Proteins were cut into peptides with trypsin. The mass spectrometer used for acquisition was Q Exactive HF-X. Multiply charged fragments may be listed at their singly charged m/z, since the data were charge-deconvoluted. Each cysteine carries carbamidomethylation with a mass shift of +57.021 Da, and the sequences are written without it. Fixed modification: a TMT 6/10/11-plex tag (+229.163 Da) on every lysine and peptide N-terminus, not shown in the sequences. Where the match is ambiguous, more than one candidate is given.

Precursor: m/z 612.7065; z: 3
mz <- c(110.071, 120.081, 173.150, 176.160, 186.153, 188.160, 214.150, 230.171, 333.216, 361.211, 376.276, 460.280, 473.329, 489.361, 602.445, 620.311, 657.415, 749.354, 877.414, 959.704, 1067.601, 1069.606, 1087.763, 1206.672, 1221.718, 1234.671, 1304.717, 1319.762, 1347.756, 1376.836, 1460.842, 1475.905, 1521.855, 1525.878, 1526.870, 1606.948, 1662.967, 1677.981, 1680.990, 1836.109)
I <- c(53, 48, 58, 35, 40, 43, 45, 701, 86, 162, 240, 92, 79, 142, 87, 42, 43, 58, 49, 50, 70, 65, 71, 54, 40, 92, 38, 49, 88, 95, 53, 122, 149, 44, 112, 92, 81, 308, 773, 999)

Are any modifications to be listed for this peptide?
The answer is no.

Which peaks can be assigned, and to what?
376.276 [y1], 489.361 [y2], 602.445 [y3], 959.704 [y4], 1087.763 [y5], 1376.836 [y7], 1475.905 [y8], 361.211 [b1], 460.280 [b2], 620.311 [b3], 749.354 [b4], 877.414 [b5], 1234.671 [b6], 1347.756 [b7], 1460.842 [b8], 333.216 [a1], 1206.672 [a6], 1319.762 [a7], 1836.109 [precursor], 230.171 [whole tag]

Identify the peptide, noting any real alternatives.
1. MVCEQKLLK (prob. 99%)

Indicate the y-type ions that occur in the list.
y1, y2, y3, y4, y5, y7 and y8.

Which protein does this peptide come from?
Cellular retinoic acid-binding protein 2 (CRABP2, P29373), residues 94 to 102.